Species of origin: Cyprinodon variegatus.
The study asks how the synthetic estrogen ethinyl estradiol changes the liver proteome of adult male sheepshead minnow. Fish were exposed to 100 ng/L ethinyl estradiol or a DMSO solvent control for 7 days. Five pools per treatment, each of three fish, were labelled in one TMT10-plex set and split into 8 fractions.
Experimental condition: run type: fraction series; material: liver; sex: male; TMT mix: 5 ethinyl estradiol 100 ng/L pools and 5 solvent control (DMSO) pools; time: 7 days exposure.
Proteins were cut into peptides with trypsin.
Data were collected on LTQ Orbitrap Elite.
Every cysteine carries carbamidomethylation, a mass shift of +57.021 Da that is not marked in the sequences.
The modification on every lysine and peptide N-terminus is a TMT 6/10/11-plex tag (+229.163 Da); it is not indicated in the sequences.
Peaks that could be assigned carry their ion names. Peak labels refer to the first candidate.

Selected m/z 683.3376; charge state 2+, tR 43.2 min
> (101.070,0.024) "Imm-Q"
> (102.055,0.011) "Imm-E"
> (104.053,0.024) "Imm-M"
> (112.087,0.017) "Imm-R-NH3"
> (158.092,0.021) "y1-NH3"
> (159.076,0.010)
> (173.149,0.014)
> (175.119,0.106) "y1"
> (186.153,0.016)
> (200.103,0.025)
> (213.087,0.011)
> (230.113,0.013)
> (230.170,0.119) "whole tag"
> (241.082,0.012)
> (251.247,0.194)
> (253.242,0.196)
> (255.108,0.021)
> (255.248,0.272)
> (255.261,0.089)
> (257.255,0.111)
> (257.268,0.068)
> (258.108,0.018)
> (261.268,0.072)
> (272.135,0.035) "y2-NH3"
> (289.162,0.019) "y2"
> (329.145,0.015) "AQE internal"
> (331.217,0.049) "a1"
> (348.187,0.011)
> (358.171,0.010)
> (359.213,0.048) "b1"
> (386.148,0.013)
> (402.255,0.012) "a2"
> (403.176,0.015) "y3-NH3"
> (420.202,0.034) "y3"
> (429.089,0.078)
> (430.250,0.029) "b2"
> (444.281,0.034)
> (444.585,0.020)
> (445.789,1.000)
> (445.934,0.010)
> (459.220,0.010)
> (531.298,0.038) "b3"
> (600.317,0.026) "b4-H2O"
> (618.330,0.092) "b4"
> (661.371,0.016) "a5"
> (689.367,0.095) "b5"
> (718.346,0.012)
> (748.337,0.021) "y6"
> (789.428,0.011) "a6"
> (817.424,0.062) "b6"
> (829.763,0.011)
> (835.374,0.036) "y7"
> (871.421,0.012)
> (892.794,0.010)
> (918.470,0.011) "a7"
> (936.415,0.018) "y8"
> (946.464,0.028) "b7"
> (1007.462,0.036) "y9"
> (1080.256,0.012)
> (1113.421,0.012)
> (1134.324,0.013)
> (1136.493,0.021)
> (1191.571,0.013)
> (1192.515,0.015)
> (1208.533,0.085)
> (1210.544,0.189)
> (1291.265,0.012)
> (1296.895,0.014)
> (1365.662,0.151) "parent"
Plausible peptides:
* EATSAQEMNR (almost certain)
Elemental formula: C51[13C]4H93N16[15N]O21S
Calculated monoisotopic mass: 1364.6557 Da
Precursor mass error: +3.6 ppm
Cleavages seen: 9 of 9
Measured neutral mass: 1364.661 Da